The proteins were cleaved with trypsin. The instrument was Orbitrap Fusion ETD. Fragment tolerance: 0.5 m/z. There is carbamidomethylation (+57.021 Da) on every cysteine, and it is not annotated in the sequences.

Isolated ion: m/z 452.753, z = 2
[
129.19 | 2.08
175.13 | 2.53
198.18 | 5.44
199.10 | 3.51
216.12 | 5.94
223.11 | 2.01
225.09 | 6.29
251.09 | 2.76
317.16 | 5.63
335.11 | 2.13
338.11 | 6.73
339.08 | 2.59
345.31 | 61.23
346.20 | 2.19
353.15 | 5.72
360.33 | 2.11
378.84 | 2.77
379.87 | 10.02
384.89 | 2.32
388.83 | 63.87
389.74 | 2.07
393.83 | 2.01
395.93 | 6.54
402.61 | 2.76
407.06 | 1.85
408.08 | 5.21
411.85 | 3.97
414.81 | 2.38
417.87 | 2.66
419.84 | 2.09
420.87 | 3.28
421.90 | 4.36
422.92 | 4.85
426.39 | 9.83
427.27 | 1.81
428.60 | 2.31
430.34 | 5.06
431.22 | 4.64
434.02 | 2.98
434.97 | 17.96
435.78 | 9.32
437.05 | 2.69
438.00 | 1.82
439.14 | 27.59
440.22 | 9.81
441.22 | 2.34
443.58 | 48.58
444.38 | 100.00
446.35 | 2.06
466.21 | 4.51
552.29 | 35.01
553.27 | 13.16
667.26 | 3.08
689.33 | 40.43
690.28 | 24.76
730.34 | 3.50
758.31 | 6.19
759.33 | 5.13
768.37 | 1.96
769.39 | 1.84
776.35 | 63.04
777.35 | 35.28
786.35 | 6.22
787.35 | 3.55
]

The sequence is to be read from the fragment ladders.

Since the precursor at m/z 452.753 has charge 2+, its neutral mass is 903.491 Da.

y series read C-terminus first; origin at water plus a proton (19.018):
y1 175.13: +156.11 = R
y2 338.11: +162.98 = Y
y3 439.14: +101.03 = T
y4 552.29: +113.15 = L/I
y5 689.33: +137.04 = H
y6 776.35: +87.02 = S
Going from the last y ion to the whole peptide (MH+): 128.15 = K/Q

From a start of one proton (1.007), the b ions read from the N-terminal end:
b2 216.12: +215.11 = a mass that would fit K/Q + S, or N + T
b3 353.15: +137.03 = H
b4 466.21: +113.06 = L/I
b6 730.34: +264.13 = a mass that would fit T + Y
From the last b ion up to MH+ less water: 156.15 = R

The match is KSHITYR (calculated mass 903.493 Da). These steps cannot tell L from I or K from Q.

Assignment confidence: firm
Ions assigned: 175.13 y1, 198.18 b2-H2O, 216.12 b2, 335.11 b3-H2O, 338.11 y2, 345.31 y5++, 353.15 b3, 379.87 y6-H2O++, 388.83 y6++, 439.14 y3, 440.22 y3 M+1, 443.58 prec-H2O++, 466.21 b4, 552.29 y4, 553.27 y4 M+1, 689.33 y5, 730.34 b6, 758.31 y6-H2O, 776.35 y6, 777.35 y6 M+1